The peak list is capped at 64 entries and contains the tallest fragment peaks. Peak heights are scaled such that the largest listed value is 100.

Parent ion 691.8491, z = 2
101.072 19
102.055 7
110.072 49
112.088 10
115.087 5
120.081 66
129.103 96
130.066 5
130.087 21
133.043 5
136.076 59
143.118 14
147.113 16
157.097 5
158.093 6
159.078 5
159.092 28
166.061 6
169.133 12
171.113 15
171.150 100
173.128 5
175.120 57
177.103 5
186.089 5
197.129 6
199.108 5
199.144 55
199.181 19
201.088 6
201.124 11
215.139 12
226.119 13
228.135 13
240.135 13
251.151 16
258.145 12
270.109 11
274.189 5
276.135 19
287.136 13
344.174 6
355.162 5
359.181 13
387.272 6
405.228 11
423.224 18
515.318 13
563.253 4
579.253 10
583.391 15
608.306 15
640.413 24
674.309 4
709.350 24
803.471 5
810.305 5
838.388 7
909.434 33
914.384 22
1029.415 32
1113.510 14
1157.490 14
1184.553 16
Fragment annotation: 101.072 immonium Q | 102.055 immonium E | 120.081 immonium F | 129.103 y1-H2O | 130.087 y1-NH3 | 147.113 y1 | 171.150 a2 | 199.144 b2 | 228.135 internal VAG | 258.145 y2-H2O | 276.135 internal AGF | 287.136 internal TGQ | 423.224 y3 | 608.306 y5 | 709.350 y6 | 838.388 y7 | 909.434 y8 | 1113.510 y10 | 1184.553 y11
Peptide call: VVAGFAETGQFEK (prob. 0.99)
Calculated mass: 1381.6878 Da; Precursor mass error: -3.0 ppm; Backbone bonds with an ion: 8 of 12; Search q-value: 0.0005; From protein: Clathrin heavy chain (NCU02510, Q7SHV2); Residues: 491-503; Species: Neurospora crassa; Measured neutral mass: 1381.684 Da; Order not fixed by the main ion series: G4-F5, G9-Q10, F11-E12

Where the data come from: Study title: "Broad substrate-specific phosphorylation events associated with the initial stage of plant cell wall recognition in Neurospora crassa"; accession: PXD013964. Sample species: Neurospora crassa. Protease used: trypsin. Tandem mass spectra were obtained on Q Exactive.